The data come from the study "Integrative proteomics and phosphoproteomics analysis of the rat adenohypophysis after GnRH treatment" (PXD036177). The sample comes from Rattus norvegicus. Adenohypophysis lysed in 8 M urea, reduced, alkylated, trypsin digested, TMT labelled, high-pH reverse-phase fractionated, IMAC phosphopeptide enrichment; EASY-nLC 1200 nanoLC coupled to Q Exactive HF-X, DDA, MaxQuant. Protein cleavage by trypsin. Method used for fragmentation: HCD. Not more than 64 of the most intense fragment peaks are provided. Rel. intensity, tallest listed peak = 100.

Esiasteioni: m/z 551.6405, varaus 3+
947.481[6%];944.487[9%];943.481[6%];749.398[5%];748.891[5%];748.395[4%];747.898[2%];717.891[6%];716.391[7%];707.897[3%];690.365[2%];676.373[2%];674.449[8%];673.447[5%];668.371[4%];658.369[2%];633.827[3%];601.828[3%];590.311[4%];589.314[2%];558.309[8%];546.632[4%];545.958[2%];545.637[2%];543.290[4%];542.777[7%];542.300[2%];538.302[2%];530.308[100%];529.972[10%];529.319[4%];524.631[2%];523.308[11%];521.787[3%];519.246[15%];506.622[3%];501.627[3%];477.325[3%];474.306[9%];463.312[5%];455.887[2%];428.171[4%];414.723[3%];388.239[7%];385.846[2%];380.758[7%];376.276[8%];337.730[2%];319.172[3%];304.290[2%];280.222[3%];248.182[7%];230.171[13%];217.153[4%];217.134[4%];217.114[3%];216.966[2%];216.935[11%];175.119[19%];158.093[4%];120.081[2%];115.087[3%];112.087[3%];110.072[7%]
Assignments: 175.119 (y1) | 474.306 (y4) | 674.449 (b2) | 337.730 (b2++) | 590.311 (b6++) | 633.827 (b7++) | 690.365 (b8++) | 158.093 (y1-NH3) | 530.308 (p-CH4SO+++) | 545.637 (p-H2O+++) | 545.958 (p-NH3+++) | 112.087 (R-NH3 immonium) | 230.171 (tag ion)
Hits:
1) (tmt)-K(tmt)SNM(ox)EDSIVR - highly likely, 90%
PTMs: a TMT 6/10/11-plex tag on the N-terminus, a TMT 6/10/11-plex tag on K1 and oxidation on M4
Calculated monoisotopic mass: 1651.8969 Da
Error: +1.7 ppm
Intensity explained: 42%
Bonds covered: 5 of 9
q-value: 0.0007
Species: Rattus norvegicus
Residues whose order the peaks leave open: K1-S2, N3-D6